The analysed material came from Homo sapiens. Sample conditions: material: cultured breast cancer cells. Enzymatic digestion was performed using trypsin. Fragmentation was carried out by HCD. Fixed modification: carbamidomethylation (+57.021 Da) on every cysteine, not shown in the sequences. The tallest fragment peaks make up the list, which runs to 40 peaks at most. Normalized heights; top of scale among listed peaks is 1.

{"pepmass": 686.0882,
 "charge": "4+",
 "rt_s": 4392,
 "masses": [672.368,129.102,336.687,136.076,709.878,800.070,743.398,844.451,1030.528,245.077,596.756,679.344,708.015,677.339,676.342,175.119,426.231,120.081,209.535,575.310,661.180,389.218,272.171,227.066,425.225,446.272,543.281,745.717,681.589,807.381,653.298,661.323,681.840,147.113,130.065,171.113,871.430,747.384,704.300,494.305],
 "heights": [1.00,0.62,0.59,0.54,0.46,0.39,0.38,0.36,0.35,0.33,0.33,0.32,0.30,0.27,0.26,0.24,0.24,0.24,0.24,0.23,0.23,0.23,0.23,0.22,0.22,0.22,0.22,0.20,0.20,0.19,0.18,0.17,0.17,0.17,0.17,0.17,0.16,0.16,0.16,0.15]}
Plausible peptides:
1. EDVYLSHDHNIPYKWTAPEALSR, confident
Modified residues: none | Backbone bonds with an ion: 13 of 22 | Organism: Homo sapiens
Marked peaks:
immonium Y	136.076
y1	175.119
b2-H2O	227.066
b2	245.077
y6 2+	336.687
internal-PYK	389.218
y4	446.272
y5	575.310
b10-H2O 2+	596.756
b11-H2O 2+	653.298
y6	672.368
internal-PYKWT	676.342
p-H2O 4+	681.589
p-H2O 4+ isotope	681.840
y18 3+	708.015
y12 2+	709.878
y7	743.398
y19 3+	745.717
internal-PYKWTA	747.384
y20 3+	800.070
y8	844.451
y22 3+	871.430
y9	1030.528